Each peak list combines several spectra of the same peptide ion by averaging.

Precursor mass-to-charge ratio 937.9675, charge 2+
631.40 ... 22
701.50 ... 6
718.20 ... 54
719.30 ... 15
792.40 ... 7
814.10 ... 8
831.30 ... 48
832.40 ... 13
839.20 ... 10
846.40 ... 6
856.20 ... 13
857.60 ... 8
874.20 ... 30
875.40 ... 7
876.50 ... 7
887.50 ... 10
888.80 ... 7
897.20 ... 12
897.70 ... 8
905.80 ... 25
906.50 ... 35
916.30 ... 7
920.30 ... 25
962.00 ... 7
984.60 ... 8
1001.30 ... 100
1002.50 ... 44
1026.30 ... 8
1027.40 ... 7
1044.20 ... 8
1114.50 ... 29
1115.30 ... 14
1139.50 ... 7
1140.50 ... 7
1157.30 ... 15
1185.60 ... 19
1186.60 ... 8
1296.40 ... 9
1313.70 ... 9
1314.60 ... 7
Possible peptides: {"TPSM(+15.99)EQAIGLLSGGNQQK": "firm"}
Chemical formula: C77H131N23O29S | Bond coverage: 8 of 17
Ions assigned: 631.40 -> y(6), 718.20 -> y(7), 719.30 -> y(7) M+1, 831.30 -> y(8), 832.40 -> y(8) M+1, 846.40 -> a(8), 856.20 -> b(8)-18, 874.20 -> b(8), 887.50 -> y(17)^2+, 1001.30 -> y(10), 1026.30 -> b(10)-18, 1044.20 -> b(10), 1114.50 -> y(11), 1115.30 -> y(11) M+1, 1139.50 -> b(11)-18, 1140.50 -> b(11)-17, 1157.30 -> b(11), 1185.60 -> y(12), 1186.60 -> y(12) M+1, 1313.70 -> y(13), 1314.60 -> y(13) M+1

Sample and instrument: Sample source (organism): Escherichia coli. Fragmentation = CID. Fragment tolerance: 0.5 m/z.